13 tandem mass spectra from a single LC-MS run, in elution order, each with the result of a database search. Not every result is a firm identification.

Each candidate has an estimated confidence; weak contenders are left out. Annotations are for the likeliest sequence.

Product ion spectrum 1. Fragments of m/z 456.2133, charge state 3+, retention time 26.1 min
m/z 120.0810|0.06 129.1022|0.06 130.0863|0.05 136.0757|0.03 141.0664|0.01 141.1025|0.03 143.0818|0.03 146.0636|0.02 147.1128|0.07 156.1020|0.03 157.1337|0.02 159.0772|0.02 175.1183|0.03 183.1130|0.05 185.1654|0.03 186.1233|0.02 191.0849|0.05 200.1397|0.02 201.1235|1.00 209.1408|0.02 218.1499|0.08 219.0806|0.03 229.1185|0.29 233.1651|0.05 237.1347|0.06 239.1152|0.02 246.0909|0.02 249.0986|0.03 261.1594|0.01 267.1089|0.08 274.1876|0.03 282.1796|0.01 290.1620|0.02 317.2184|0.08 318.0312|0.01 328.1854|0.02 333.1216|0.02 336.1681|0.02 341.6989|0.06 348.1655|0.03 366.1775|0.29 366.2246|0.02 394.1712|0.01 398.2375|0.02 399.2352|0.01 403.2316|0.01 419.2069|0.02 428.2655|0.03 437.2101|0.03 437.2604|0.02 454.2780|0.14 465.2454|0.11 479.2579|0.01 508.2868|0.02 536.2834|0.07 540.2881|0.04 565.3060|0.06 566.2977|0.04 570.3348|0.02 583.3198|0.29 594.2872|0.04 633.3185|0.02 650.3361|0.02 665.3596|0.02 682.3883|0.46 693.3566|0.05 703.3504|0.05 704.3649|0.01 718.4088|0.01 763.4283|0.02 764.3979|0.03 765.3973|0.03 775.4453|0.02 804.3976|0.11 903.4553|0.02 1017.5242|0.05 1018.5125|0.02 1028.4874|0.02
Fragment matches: y1 (175.1183), y2 (274.1876), y3 (403.2316), y4 (540.2881), y5 (703.3504), y6 (804.3976), y7 (903.4553), y8 (1017.5242), b2 (219.0806), a2 (191.0849), immonium Y (136.0757)
Candidate: MSMNVTYHEVR
Match confidence: high
PTMs: none
Error: +0.8 ppm
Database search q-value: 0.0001

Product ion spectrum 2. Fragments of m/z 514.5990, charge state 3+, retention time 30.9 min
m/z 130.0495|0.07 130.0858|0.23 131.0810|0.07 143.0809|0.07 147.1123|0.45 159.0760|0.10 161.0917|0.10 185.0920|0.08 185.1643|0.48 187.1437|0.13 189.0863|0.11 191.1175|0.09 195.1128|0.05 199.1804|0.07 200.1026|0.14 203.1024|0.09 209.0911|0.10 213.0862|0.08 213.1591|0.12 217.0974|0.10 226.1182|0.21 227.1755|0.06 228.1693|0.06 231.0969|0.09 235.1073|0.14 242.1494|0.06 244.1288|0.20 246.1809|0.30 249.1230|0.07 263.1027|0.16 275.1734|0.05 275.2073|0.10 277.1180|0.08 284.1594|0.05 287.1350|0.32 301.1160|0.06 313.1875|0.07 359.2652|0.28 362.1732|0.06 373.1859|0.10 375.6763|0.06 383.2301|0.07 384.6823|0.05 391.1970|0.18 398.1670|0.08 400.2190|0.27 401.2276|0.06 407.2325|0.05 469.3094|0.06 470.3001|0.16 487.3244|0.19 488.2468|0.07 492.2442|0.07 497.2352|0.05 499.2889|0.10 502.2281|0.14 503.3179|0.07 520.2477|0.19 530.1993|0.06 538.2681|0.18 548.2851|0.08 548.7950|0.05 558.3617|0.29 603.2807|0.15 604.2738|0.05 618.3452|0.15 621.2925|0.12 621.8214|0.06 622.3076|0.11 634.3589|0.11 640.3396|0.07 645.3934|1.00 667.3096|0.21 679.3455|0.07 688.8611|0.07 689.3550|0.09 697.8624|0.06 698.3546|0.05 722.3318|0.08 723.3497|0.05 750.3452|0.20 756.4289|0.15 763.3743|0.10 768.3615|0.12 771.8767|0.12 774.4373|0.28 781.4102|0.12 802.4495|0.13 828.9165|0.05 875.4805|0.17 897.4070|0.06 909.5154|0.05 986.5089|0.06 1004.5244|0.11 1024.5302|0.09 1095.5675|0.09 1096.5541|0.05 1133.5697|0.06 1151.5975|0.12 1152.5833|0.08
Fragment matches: y1 (147.1123), y2 (246.1809), y3 (359.2652), y4 (487.3244), y5 (558.3617), y6 (645.3934), y7 (774.4373), y8 (875.4805), y9 (1004.5244), y10 (1151.5975), y12²⁺ (697.8624), b2 (263.1027), b3 (391.1970), b4 (538.2681), b5 (667.3096), b6 (768.3615), b6²⁺ (384.6823), b7 (897.4070), y1-NH3 (130.0858), y2-H2O (228.1693), y4-NH3 (470.3001), y7-H2O (756.4289), y9-H2O (986.5089), y10-H2O (1133.5697), y12-H2O²⁺ (688.8611), y12-NH3²⁺ (689.3550), b3-H2O (373.1859), b6-H2O (750.3452), b6-H2O²⁺ (375.6763), a2 (235.1073), int. SA-CO (131.0810), int. SA (159.0760), int. LV-CO (185.1643), int. AQ (200.1026), int. ET-CO (203.1024), int. ET-H2O (213.0862), int. LV (213.1591), int. ET (231.0969), int. QL (242.1494), int. DK (244.1288), int. FE-CO (249.1230), int. FE (277.1180), int. SAQ (287.1350), int. AQL (313.1875), int. SAQL (400.2190)
Candidate: FDKFETESAQLVK
Match confidence: very high
PTMs: none
Error: -1.4 ppm
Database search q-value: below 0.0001

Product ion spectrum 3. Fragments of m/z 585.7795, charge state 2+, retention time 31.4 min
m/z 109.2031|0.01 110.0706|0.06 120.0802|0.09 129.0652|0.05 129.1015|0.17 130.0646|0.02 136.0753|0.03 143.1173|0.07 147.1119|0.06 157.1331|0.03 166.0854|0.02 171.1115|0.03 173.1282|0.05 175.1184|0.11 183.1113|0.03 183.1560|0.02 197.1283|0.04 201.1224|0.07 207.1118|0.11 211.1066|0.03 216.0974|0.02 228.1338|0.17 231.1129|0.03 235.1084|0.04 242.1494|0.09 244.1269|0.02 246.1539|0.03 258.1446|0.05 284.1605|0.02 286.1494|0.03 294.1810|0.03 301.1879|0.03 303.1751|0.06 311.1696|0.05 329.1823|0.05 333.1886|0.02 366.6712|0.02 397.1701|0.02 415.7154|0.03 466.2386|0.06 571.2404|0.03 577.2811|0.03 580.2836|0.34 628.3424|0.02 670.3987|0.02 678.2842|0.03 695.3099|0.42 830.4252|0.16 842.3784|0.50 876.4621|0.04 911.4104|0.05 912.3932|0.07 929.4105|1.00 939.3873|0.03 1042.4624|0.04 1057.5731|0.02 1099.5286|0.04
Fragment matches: y1 (175.1184), y2 (303.1751), y3 (466.2386), y4 (580.2836), y5 (695.3099), y6 (842.3784), y7 (929.4105), y9 (1099.5286), b2 (129.0652), b3 (242.1494), b4 (329.1823), y2-NH3 (286.1494), y5-NH3 (678.2842), y7-H2O (911.4104), y7-NH3 (912.3932), b4-H2O (311.1696), a4 (301.1879), int. GL-CO (143.1173), int. GL (171.1115), int. LS-CO (173.1282), int. LS-H2O (183.1113), int. LS (201.1224), int. SF-CO (207.1118), int. SF (235.1084), int. GLS (258.1446), immonium F (120.0802), immonium Y (136.0753)
Candidate: AGLSFDNYQR
Match confidence: very high
PTMs: none
Error: -1.8 ppm
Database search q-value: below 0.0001

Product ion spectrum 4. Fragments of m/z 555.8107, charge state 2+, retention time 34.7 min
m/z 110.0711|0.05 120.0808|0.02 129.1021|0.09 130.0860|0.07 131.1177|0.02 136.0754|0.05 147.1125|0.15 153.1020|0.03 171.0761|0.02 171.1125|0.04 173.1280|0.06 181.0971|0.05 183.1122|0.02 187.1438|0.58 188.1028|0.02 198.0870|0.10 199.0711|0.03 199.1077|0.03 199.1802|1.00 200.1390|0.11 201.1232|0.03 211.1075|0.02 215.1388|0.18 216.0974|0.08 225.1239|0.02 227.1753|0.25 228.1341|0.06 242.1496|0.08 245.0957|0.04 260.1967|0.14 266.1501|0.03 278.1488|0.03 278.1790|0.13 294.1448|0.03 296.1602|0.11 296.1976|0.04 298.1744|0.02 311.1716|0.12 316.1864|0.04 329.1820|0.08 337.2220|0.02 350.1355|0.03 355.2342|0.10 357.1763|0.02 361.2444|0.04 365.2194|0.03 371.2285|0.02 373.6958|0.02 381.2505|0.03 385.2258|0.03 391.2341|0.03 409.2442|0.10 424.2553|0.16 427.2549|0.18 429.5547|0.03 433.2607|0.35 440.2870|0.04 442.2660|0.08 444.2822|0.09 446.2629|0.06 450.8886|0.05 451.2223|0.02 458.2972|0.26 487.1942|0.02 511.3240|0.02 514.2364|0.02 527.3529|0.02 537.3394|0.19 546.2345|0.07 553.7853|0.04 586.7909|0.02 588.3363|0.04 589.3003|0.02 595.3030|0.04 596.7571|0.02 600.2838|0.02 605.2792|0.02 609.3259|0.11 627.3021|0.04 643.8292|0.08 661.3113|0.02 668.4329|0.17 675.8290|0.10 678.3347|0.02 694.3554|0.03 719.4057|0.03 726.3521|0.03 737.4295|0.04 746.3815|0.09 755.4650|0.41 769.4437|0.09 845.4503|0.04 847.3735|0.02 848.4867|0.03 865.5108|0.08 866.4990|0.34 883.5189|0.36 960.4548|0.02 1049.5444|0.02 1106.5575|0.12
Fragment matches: y1 (147.1125), y2 (260.1967), y4 (444.2822), y7 (769.4437), y7²⁺ (385.2258), b2 (228.1341), y1-H2O (129.1021), y1-NH3 (130.0860), y4-NH3 (427.2549), b2-NH3 (211.1075), b7-H2O (746.3815), a2 (200.1390)
Candidate: NLNPDLPSLK
Match confidence: high
PTMs: none
Error: -1.1 ppm
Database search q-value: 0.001

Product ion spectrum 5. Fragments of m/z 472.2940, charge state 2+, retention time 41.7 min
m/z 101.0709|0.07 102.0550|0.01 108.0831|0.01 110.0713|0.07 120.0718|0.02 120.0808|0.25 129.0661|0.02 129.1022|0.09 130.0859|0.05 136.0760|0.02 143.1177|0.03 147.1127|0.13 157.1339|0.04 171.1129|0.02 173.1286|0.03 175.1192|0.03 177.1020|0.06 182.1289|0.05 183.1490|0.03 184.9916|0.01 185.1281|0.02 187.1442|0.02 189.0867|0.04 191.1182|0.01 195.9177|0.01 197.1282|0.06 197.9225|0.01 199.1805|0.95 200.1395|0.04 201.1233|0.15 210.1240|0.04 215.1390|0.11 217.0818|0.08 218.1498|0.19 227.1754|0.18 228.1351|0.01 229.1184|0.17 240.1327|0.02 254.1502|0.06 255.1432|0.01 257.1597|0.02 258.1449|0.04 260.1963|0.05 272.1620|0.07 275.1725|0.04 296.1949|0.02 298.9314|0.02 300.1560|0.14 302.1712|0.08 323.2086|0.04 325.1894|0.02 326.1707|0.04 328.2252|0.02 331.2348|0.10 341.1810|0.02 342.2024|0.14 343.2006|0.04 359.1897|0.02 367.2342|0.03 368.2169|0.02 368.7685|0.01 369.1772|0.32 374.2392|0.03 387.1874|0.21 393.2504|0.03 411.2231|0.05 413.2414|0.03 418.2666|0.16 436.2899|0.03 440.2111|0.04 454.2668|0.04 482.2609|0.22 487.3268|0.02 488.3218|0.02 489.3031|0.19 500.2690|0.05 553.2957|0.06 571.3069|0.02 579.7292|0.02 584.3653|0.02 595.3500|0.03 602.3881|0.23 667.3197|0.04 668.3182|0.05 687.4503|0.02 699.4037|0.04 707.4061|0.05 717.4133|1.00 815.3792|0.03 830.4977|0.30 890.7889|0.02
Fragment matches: y1 (147.1127), y2 (218.1498), y3 (331.2348), y4 (418.2666), y5 (489.3031), y6 (602.3881), y7 (717.4133), y8 (830.4977), b2 (227.1754), b3 (342.2024), y1-H2O (129.1022), y1-NH3 (130.0859), y2-H2O (200.1395), y2-NH3 (201.1233), y7-H2O (699.4037), b6-H2O (595.3500), a2 (199.1805), int. LA-CO (157.1339), int. LA (185.1281), int. LD (229.1184), int. LAS-H2O (254.1502), int. LAS (272.1620), int. DLA (300.1560), int. ASIA (343.2006), int. DLAS (387.1874), int. LDLA (413.2414)
Candidate: LLDLASIAK
Match confidence: very high
PTMs: none
Error: -1.6 ppm
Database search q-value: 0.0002

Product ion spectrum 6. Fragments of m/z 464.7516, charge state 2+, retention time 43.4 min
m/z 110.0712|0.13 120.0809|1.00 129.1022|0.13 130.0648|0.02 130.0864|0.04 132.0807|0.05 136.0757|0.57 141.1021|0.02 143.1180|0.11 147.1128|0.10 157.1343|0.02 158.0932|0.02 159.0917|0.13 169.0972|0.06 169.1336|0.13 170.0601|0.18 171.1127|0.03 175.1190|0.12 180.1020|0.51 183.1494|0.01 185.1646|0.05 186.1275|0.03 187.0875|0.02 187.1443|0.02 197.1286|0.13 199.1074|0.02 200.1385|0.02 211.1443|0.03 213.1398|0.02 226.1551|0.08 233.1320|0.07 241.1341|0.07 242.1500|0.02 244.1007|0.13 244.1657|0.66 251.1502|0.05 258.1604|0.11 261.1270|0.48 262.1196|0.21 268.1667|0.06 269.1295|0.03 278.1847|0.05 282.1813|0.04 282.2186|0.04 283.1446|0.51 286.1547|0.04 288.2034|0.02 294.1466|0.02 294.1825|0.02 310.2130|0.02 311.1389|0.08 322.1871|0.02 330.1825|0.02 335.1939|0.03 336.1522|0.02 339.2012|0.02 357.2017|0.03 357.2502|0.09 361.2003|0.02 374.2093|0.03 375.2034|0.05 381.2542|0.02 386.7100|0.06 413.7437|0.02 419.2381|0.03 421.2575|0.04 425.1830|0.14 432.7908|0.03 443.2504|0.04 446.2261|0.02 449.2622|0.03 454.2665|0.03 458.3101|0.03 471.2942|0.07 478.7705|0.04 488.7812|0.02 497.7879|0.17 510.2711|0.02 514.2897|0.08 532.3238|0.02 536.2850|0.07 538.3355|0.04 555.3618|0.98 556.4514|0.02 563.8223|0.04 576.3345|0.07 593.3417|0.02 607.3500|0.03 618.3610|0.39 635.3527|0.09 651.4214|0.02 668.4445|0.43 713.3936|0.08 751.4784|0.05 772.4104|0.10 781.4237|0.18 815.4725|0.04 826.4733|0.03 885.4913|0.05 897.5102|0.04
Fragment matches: y1 (147.1128), y2 (244.1657), y3 (357.2502), y4 (471.2942), y5 (618.3610), y6 (781.4237), b2 (311.1389), y1-H2O (129.1022), y1-NH3 (130.0864), y2-H2O (226.1551), y4-NH3 (454.2665), a2 (283.1446), int. FNL (375.2034), int. YFN (425.1830), immonium F (120.0809), immonium Y (136.0757)
Candidate: FYFNLPK
Match confidence: very high
PTMs: none
Error: +3.5 ppm
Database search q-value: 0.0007

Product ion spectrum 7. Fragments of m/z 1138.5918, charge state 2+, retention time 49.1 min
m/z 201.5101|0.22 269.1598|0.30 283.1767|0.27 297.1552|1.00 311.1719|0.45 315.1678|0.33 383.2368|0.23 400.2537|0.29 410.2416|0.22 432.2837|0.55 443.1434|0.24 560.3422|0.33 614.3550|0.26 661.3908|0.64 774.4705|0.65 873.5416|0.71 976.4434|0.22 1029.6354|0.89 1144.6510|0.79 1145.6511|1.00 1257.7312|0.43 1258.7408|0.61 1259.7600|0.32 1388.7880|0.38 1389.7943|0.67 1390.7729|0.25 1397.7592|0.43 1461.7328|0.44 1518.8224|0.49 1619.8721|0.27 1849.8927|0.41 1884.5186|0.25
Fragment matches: y4 (432.2837), y5 (560.3422), y6 (661.3908), y7 (774.4705), y8 (873.5416), y10 (1029.6354), y13 (1388.7880), b4 (315.1678), b4-H2O (297.1552), b5-H2O (410.2416)
Candidate: VGGTIDDTEMIDGVVLTQTAIK
Match confidence: high
PTMs: none
Error: +3.2 ppm
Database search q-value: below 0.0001

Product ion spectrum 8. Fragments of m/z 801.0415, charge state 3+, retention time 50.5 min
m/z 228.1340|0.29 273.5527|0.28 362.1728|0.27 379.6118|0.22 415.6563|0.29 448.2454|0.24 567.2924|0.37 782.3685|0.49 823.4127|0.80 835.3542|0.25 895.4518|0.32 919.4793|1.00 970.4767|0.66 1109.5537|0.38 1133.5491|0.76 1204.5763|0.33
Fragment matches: y7 (782.3685), y8 (895.4518), y10 (1109.5537), b2 (228.1340), b7 (835.3542)
Candidate: INEEDYAENTLDVLQSTDGFK
Match confidence: high
PTMs: none
Error: +2.4 ppm
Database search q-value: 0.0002

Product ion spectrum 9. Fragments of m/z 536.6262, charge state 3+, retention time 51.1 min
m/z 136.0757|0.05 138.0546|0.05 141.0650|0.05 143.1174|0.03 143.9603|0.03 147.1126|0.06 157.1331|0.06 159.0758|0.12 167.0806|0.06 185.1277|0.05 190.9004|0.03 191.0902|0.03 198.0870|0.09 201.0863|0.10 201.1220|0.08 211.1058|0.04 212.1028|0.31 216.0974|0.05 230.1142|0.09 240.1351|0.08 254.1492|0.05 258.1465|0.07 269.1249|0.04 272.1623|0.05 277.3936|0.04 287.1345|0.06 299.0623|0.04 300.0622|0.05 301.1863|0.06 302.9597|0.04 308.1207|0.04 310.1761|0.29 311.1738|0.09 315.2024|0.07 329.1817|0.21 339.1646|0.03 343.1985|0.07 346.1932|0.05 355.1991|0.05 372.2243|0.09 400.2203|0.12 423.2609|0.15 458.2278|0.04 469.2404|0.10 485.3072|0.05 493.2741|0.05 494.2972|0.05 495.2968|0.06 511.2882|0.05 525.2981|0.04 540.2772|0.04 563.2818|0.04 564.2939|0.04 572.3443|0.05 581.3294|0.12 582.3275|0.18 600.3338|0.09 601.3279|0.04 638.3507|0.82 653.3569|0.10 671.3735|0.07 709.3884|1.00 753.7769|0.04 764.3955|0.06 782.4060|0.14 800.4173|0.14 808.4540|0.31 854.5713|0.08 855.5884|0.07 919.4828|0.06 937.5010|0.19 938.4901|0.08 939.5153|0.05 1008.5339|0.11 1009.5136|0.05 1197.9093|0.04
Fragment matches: y1 (147.1126), y2 (310.1761), y3 (423.2609), y4 (494.2972), y5 (581.3294), y6 (638.3507), y7 (709.3884), y7²⁺ (355.1991), y8 (808.4540), y9 (937.5010), y10 (1008.5339), b2 (159.0758), b3 (230.1142), b4 (343.1985), b5 (400.2203), b7 (600.3338), b8 (671.3735), b9 (800.4173), y7-H2O²⁺ (346.1932), y9-H2O (919.4828), b2-H2O (141.0650), b3-H2O (212.1028), b6-H2O (469.2404), b7-H2O (582.3275), b8-H2O (653.3569), b9-H2O (782.4060), a4 (315.2024), a5 (372.2243), a7 (572.3443), int. AL-CO (157.1331), int. AL (185.1277), int. AGS-H2O (198.0870), int. AE (201.0863), int. SL (201.1220), int. AGS (216.0974), int. LGS-H2O (240.1351), int. SAL-H2O (254.1492), int. LGS (258.1465), int. SAL (272.1623), int. AGSA (287.1345), int. SALG (329.1817), immonium Y (136.0757)
Candidate: ASALGSLAEVAGSALYK
Match confidence: very high
PTMs: none
Error: +0.1 ppm
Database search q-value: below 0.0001

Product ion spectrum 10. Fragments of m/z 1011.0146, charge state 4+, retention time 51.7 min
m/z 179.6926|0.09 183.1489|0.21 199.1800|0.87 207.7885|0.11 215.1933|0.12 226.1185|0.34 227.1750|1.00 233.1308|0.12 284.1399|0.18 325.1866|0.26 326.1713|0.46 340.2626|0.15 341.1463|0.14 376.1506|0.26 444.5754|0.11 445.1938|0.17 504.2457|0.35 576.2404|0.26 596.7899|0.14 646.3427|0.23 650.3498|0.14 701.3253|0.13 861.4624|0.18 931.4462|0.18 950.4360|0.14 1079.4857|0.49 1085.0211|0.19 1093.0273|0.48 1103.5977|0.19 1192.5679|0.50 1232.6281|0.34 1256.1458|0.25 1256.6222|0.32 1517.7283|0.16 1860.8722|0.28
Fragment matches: y5 (646.3427), y7 (861.4624), y9 (1103.5977), y10 (1232.6281), y11³⁺ (444.5754), y16 (1860.8722), y19²⁺ (1093.0273), b2 (227.1750), b3 (340.2626), a2 (199.1800), int. PQ (226.1185), int. PW (284.1399), int. PQV (325.1866), int. PLD (326.1713), int. DPQ (341.1463), int. PYD (376.1506), int. PYDK (504.2457), int. PWYE (576.2404), int. PLDPQV (650.3498)
Candidate: LIIPYDKPWYEIPLDPQVGQNDDVEELSKEQIEK
Match confidence: high
PTMs: none
Error: -0.3 ppm
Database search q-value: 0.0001

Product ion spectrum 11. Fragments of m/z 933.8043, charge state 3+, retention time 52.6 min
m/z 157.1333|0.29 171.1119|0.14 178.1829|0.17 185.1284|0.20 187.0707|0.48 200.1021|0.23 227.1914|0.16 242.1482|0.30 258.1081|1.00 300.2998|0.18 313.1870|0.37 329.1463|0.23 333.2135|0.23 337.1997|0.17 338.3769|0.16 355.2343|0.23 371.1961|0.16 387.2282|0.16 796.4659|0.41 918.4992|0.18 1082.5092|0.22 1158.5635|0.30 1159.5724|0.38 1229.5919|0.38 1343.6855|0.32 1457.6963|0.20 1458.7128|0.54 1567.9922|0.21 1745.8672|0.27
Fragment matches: y3 (333.2135), y11 (1158.5635), y12 (1229.5919), y14 (1457.6963), b2 (187.0707), b3 (258.1081), b4 (371.1961), b9 (796.4659), y4-NH3 (387.2282), int. AI-CO (157.1333), int. AV (171.1119), int. AI (185.1284), int. AQ (200.1021), int. AVA (242.1482), int. IAQ (313.1870), int. AIAV (355.2343), y11 13C (1159.5724)
Candidate: GEAIAVAIAQMSTVDLASC[Carbamidomethyl]DHGVVASVK
Match confidence: high
PTMs: carbamidomethylation on C19
Error: -1.1 ppm
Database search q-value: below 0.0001

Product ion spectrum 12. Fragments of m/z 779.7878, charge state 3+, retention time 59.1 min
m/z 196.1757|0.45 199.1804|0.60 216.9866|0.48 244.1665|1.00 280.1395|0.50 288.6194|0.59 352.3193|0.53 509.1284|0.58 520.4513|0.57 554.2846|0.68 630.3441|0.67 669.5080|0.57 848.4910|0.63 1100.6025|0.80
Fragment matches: y2 (244.1665), y6 (630.3441), y10 (1100.6025), a2 (199.1804)
Candidate: IISGLGVGGIAVLSPM[Oxidation]LISEVAPK
Match confidence: low

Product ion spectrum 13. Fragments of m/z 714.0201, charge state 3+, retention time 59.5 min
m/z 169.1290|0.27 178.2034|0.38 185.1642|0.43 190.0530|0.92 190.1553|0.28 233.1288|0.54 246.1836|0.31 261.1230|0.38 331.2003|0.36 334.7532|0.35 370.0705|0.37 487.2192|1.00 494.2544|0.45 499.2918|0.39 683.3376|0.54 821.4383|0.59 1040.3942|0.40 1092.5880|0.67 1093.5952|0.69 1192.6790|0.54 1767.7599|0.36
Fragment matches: y3 (331.2003), y4 (494.2544), y7 (821.4383), y10 (1092.5880), b1 (190.0530), y10 13C (1093.5952)
Candidate: [Acetyl]-M[Oxidation]DSTGASQIVSALDVIYSPK
Match confidence: high
PTMs: acetylation on the N-terminus and oxidation on M1
Error: -1.0 ppm
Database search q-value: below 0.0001

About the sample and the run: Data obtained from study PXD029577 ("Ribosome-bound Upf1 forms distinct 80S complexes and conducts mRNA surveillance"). The sample material stems from Saccharomyces cerevisiae. The study asks when and how the nonsense-mediated mRNA decay factors Upf1, Upf2 and Upf3 associate with ribosomes in yeast. FLAG-tagged wild-type and mutant Upf proteins were immunopurified with their bound ribosomes, and the input and immunopurified ribosome fractions were analysed by mass spectrometry. Biological triplicates of each strain were measured in technical triplicate. Protein cleavage by trypsin.